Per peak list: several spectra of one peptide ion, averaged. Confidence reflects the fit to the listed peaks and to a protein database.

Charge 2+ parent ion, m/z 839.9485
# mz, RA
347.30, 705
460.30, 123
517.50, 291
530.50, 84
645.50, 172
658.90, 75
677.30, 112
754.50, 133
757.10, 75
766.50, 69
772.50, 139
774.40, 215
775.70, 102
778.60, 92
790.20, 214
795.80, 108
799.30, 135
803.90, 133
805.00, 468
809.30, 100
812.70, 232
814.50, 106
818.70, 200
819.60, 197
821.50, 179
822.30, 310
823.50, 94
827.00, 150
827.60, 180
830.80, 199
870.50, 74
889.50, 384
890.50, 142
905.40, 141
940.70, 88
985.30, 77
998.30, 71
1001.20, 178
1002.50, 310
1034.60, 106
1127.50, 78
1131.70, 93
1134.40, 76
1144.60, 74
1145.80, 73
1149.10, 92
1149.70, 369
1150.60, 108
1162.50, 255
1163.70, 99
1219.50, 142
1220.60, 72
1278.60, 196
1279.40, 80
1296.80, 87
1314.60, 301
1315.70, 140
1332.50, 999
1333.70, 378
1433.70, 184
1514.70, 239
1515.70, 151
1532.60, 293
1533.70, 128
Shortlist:
- SSLLEFLDEQGITVK (almost certain, 99%)
Mods: none
Elemental formula: C75H123N17O26
Calculated mass: 1677.8825 Da
Share of listed intensity explained: 62%
Bond coverage: 11 of 14
Order taken from the database: S1-L4
Annotated peaks:
347.30  y3
460.30  y4
517.50  y5
645.50  y6
774.40  y7
889.50  y8
1002.50  y9
1149.70  y10
1278.60  y11
677.30  b6
905.40  b8
1034.60  b9
1162.50  b10
1219.50  b11
1332.50  b12
1433.70  b13
1532.60  b14
985.30  y9-NH3
772.50  b7-H2O
1144.60  b10-H2O
1314.60  b12-H2O
1514.70  b14-H2O
1134.40  a10
830.80  p-H2O++
890.50  y8 isotope
1150.60  y10 isotope
1163.70  b10 isotope
1220.60  b11 isotope
1279.40  y11 isotope
1315.70  b12-H2O isotope
1333.70  b12 isotope
1533.70  b14 isotope

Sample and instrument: Derived from Schizosaccharomyces pombe. MS2 fragmentation method: CID. Low-resolution MS/MS; allow 0.5 m/z on fragment masses.